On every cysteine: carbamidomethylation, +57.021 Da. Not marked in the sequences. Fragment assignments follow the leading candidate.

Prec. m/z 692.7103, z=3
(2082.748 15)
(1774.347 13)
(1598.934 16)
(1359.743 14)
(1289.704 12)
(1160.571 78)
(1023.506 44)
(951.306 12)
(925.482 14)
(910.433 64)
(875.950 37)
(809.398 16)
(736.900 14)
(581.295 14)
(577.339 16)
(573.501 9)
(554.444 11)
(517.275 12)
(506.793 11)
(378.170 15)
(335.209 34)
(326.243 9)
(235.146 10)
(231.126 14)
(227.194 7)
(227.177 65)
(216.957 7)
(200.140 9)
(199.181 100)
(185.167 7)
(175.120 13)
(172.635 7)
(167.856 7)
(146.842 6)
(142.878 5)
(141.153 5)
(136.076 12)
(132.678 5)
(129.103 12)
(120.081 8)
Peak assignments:
136.076  Imm-Y
175.120  y1
199.181  a2
200.140  int(AK)
227.177  b2
326.243  b3
378.170  int(VYD)
517.275  y4
736.900  y12 2+
875.950  y14 2+
910.433  y7
925.482  y15 2+
1023.506  y8
1160.571  y9
Plausible peptides:
#1 LLVYDIAKHLTYENVER: 0.99
Chemical formula: C95H150N24O28 | Theoretical neutral mass: 2075.1051 Da | Share of listed intensity explained: 62% | Backbone bonds with an ion: 8 of 16 | Neutral mass: 2075.109 Da

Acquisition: organism=Homo sapiens. Spectra were acquired by HCD fragmentation.